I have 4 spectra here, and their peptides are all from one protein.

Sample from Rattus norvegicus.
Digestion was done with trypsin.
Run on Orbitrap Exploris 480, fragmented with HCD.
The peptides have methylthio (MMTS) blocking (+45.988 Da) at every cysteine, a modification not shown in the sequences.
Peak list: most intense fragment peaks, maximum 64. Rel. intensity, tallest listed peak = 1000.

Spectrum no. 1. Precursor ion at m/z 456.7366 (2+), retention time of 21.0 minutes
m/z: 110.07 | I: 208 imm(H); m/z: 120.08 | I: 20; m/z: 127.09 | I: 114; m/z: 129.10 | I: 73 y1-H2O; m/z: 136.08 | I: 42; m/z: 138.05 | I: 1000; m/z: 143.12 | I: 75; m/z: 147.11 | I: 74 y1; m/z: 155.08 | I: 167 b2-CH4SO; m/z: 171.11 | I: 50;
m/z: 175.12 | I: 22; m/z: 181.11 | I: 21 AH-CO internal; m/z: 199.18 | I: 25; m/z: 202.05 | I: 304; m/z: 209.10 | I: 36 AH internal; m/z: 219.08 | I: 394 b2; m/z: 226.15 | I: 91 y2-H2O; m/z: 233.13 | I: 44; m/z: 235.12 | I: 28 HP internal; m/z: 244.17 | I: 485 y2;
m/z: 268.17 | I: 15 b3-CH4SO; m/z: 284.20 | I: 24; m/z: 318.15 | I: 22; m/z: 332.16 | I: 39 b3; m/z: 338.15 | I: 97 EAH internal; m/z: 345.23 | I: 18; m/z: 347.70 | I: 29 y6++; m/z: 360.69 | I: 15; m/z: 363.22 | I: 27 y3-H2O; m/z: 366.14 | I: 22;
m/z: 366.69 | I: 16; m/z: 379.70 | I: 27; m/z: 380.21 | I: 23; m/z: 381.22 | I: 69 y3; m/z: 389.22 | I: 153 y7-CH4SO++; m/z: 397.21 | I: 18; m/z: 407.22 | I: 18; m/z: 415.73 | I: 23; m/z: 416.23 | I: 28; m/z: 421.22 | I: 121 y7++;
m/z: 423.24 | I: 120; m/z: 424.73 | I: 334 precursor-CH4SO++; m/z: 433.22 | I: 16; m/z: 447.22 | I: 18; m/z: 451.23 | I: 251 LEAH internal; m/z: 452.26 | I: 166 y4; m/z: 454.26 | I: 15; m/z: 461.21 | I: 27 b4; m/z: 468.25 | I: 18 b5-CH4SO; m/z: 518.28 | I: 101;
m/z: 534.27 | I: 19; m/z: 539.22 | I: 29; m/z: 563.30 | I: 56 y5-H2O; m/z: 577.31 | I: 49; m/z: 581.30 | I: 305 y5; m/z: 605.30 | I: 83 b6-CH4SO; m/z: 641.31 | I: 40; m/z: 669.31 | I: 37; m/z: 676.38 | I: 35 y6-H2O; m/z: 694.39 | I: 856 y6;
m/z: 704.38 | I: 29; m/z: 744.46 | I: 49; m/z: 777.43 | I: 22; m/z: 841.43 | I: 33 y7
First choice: AM(ox)LEAHPK
Certainty: very high

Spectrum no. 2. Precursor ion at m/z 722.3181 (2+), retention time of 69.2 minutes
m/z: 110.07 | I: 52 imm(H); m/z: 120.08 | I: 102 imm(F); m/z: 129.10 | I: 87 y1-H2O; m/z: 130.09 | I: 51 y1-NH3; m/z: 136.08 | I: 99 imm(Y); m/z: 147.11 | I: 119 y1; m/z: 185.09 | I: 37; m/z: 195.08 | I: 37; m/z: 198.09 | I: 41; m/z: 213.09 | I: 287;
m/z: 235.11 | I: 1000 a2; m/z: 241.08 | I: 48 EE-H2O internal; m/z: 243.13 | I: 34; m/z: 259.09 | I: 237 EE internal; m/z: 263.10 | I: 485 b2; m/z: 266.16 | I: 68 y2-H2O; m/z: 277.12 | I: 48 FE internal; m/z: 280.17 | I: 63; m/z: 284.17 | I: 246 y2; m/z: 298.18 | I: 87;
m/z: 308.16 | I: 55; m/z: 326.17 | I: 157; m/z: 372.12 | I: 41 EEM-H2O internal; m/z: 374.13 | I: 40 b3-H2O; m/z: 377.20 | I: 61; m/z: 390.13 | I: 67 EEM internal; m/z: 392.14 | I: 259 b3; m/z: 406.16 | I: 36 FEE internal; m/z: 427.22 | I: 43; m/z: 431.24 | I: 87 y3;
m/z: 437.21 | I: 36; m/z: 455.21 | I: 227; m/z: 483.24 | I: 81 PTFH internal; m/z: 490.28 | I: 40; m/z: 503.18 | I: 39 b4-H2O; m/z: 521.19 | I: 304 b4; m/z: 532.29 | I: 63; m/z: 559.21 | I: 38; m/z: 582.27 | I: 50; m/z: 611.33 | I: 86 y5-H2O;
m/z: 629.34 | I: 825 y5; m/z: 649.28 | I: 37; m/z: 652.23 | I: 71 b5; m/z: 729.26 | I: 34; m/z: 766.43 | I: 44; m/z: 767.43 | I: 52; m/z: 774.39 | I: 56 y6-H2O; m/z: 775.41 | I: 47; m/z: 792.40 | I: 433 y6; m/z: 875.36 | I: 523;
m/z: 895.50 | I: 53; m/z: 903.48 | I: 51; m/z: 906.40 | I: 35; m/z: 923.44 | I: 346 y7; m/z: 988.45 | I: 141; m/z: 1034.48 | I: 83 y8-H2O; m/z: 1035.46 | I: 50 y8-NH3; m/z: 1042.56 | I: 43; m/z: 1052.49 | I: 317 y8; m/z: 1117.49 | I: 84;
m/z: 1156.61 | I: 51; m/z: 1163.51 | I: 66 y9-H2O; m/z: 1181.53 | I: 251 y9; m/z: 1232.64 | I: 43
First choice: DFEEMYPTFHK
Certainty: very high

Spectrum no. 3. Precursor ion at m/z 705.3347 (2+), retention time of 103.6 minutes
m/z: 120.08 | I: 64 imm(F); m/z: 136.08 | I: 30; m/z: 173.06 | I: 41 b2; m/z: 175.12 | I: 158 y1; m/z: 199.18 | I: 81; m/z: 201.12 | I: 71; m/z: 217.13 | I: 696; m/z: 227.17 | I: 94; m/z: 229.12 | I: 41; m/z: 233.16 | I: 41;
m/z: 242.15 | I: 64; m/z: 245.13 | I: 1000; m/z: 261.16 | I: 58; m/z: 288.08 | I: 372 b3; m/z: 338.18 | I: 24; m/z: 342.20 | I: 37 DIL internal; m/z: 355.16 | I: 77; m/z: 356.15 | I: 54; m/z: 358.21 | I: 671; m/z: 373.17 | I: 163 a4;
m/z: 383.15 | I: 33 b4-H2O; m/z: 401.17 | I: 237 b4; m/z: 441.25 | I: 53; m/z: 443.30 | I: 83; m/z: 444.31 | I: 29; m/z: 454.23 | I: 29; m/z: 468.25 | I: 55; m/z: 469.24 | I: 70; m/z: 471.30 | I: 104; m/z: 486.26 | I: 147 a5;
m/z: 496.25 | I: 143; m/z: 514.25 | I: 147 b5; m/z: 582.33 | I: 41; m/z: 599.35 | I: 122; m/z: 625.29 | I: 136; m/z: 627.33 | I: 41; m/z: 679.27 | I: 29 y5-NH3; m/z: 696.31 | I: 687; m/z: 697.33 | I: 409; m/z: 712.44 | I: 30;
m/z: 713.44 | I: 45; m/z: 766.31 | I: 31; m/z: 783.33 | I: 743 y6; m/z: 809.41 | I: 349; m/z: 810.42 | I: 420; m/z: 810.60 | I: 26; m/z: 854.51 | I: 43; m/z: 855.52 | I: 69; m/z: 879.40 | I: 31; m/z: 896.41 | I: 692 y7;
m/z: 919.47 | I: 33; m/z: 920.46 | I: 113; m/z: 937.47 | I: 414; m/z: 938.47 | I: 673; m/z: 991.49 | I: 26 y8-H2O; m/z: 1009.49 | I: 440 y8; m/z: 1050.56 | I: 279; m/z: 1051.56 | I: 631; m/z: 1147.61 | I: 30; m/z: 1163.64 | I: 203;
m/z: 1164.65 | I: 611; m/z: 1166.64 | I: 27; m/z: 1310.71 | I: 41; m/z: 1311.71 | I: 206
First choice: GDDILLSPCFQR
Certainty: very high

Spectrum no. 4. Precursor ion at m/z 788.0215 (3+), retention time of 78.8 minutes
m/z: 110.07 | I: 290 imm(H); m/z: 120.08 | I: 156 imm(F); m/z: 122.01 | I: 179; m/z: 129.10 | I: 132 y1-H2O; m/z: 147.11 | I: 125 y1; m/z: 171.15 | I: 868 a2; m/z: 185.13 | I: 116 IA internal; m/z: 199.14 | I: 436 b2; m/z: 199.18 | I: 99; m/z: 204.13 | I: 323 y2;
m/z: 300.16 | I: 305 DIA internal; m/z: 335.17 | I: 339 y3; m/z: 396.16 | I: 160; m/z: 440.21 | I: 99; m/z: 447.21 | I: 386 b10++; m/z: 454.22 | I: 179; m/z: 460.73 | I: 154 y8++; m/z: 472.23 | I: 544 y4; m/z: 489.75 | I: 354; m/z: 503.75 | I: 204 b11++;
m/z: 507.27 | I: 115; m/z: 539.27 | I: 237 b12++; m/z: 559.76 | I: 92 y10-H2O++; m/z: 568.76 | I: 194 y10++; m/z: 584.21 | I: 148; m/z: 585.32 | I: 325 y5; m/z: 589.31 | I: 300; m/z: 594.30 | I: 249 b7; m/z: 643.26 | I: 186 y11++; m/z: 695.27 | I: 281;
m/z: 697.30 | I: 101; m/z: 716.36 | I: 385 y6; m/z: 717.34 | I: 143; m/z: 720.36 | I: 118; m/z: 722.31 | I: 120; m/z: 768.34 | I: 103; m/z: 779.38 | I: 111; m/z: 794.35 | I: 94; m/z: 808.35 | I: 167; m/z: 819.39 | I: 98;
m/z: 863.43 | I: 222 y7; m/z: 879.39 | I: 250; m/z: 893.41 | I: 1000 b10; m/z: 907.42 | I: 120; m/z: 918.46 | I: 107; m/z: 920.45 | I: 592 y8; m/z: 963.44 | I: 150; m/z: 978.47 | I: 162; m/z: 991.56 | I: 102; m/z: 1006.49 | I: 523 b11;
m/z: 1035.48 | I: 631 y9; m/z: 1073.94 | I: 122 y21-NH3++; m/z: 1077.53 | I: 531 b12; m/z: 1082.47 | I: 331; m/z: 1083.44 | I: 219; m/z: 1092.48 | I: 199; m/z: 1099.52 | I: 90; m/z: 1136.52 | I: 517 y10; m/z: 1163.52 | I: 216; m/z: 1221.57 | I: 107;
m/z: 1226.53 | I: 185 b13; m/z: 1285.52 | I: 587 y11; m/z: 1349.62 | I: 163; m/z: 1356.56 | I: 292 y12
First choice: VVGGGHSPSDIACTDGFMIHMGK
Certainty: very high

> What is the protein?
L-gulonolactone oxidase (Gulo, P10867).

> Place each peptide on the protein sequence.
VVGGGHSPSDIACTDGFMIHMGK (49-71), AMLEAHPK (325-332), GDDILLSPCFQR (346-357), DFEEMYPTFHK (406-416).

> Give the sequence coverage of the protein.
They account for 54 of the protein's 440 residues (12%).